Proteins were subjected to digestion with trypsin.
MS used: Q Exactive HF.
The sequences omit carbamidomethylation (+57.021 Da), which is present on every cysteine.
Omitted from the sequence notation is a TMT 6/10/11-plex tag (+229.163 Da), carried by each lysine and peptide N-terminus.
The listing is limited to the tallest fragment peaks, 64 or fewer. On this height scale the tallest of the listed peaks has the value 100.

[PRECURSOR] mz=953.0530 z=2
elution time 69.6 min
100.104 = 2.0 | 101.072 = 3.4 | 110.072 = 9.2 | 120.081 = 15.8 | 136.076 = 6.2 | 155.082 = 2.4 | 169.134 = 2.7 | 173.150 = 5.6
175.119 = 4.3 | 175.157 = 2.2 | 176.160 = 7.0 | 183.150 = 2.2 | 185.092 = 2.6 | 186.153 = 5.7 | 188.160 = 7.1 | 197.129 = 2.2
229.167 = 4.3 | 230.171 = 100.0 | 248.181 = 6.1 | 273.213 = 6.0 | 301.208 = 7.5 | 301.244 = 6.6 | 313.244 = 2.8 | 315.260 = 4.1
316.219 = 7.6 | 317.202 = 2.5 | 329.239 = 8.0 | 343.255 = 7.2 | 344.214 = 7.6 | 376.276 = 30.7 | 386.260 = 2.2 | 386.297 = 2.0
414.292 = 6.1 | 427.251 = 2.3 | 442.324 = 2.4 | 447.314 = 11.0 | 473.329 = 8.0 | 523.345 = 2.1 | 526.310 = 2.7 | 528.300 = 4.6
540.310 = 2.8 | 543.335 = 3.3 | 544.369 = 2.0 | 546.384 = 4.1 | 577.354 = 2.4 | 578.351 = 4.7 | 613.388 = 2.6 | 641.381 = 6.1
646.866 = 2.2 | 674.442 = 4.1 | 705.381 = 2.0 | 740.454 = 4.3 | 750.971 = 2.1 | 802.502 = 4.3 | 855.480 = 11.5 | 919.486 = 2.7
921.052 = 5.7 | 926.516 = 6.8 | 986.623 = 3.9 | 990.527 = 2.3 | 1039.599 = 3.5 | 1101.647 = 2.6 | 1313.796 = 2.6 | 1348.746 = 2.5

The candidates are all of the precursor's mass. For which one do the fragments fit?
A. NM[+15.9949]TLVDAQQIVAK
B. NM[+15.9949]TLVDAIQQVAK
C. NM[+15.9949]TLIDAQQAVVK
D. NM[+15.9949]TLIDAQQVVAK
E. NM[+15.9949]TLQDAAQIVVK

B. Matched b and y ions stand at 10 for A, 12 for B, 4 for C, 6 for D and 4 for E.

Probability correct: 0.99
Identified fragments: 376.276 y1 +K, 447.314 y2 +A, 546.384 y3 +V, 674.442 y4 +Q, 802.502 y5 +Q, 986.623 y7 +AI, 1101.647 y8 +D, 1313.796 y10 +LV, 344.214 b1 +N, 705.381 b4 +M[+15.9949]TL, 919.486 b6 +VD, 990.527 b7 +A, 427.251 b2-CH4SO, 528.300 b3-CH4SO, 641.381 b4-CH4SO, 740.454 b5-CH4SO, 855.480 b6-CH4SO, 926.516 b7-CH4SO, 1039.599 b8-CH4SO, 316.219 a1, 921.052 parent-CH4SO++, 101.072 Q immonium, 230.171 cleaved tag